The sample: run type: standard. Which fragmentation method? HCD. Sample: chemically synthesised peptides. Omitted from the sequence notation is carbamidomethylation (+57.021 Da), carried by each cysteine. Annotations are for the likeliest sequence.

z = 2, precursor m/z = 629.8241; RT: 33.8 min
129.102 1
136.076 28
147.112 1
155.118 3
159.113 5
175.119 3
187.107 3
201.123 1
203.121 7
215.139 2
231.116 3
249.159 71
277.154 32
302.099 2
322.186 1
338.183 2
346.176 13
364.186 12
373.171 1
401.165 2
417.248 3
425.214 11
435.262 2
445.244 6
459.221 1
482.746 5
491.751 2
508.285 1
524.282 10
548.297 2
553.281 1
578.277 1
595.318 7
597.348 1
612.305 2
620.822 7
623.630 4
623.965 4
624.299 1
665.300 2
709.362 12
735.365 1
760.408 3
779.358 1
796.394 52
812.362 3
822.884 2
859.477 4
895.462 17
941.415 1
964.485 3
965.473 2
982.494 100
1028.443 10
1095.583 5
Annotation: 136.076 (imm. Y), 159.113 (int SV-CO), 175.119 (y1), 187.107 (int SV), 201.123 (int LS), 249.159 (a2), 277.154 (b2), 338.183 (y2), 346.176 (b3-H2O), 364.186 (b3), 425.214 (y3), 445.244 (b4-H2O), 482.746 (y9-H2O^2), 491.751 (y9^2), 524.282 (y4), 548.297 (y10^2), 595.318 (y5), 620.822 (p-H2O^2), 709.362 (y6), 735.365 (b7), 796.394 (y7), 895.462 (y8), 964.485 (y9-H2O), 965.473 (y9-NH3), 982.494 (y9), 1095.583 (y10)
Proposed sequence: YLSVSNAVSYR
Est. probability: 99%
Modifications: none
Intensity explained: 85%
Bonds covered: 10 of 10
Observed mass: 1257.634 Da
Stretches of unproven order: none